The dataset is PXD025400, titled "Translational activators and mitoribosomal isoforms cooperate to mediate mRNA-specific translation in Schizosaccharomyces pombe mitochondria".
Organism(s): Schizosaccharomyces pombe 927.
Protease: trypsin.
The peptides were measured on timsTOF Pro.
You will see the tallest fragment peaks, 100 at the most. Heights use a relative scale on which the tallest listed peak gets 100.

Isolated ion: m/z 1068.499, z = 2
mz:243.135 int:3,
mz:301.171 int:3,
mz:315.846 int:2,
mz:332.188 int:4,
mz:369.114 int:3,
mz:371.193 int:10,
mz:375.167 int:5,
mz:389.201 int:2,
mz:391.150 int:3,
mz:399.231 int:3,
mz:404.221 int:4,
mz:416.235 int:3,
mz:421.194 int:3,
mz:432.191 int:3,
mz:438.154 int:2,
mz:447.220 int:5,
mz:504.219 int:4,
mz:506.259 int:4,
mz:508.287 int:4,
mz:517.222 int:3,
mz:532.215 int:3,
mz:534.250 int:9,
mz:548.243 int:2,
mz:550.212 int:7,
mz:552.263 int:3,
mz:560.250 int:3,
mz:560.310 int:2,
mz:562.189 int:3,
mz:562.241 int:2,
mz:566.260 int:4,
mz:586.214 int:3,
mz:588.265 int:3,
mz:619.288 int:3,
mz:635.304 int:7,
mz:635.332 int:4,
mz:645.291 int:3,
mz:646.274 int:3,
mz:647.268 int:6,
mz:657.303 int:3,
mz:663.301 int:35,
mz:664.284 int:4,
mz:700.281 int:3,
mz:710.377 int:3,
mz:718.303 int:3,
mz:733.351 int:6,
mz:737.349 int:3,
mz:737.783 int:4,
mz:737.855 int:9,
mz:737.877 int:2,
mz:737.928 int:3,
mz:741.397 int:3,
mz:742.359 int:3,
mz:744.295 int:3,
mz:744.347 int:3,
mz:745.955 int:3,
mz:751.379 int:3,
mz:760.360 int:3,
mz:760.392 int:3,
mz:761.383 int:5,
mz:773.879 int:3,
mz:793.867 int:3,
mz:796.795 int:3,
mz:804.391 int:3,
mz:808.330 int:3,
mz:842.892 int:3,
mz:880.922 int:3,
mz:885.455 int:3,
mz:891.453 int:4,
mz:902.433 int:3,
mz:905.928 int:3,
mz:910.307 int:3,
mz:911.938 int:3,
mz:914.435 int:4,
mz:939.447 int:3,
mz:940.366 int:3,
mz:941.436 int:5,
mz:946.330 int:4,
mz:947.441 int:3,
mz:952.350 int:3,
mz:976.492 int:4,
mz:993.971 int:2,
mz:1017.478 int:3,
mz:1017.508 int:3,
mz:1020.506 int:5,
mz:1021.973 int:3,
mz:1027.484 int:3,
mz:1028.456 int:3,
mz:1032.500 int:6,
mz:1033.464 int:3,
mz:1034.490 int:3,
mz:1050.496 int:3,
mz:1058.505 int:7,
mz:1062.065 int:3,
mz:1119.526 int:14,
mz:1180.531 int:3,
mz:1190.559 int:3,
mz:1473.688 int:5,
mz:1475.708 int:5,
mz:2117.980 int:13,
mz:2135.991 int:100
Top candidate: IEQYEPWASGSQAEIDNAK
Match confidence: 0.99
Next best: -
Theoretical neutral mass: 2134.9807 Da
Intensity explained: 47%
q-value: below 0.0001
Protein: Vacuolar protein sorting-associated protein vps901 (vps901, O74396)
Species: Schizosaccharomyces pombe
Order not fixed by the main ion series: I1-E2, G10-Q12, A13-E14, N17-K19
Peak annotations: b2+ (243.135), y3+ (332.188), b3+ (371.193), y4+ (447.220), a4+ (506.259), b4-NH3+ (517.222), b4+ (534.250), int EQYE (550.212), y5+ (560.310), a5+ (635.304), b5-H2O+ (645.291), b5-NH3+ (646.274), b5+ (663.301), y14++ (737.349), y7-H2O+ (742.359), b6+ (760.360), y7+ (760.392), y17++ (947.441), b8+ (1017.478), y10+ (1032.500), y11+ (1119.526), y12+ (1190.559), y14+ (1473.688), p+ (2135.991)